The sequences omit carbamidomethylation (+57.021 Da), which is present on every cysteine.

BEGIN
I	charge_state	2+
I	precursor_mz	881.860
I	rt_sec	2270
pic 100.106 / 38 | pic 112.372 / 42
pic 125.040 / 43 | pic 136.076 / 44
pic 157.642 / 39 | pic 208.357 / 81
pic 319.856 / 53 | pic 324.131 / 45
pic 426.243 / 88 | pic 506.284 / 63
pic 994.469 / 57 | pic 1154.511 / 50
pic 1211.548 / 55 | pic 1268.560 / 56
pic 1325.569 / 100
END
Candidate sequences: {"YGCGGGGCGACTVMISR": "90%"}
PTMs: only the fixed ones; Formula: C68H111N23O24S4; Calculated mass: 1761.7055 Da; Bond coverage: 6 of 16; Source protein: Aldehyde oxidase (AOX1, Q06278); Position in protein: 42-58; Measured neutral mass: 1761.705 Da; Order not shown by the fragments: Y1-G4, G9-V13, M14-R17
Peak assignments: 136.076 (Imm-Y); 506.284 (y4); 994.469 (y9); 1154.511 (y10); 1211.548 (y11); 1268.560 (y12); 1325.569 (y13)

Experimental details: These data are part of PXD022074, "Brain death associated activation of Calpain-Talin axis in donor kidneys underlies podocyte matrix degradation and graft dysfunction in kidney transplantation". The sample material stems from Homo sapiens. Experimental condition: run type: fraction series; material: kidney cortex biopsy, pooled; fraction: gel slice 06. enzyme=trypsin. Spectrometer: Q Exactive HF.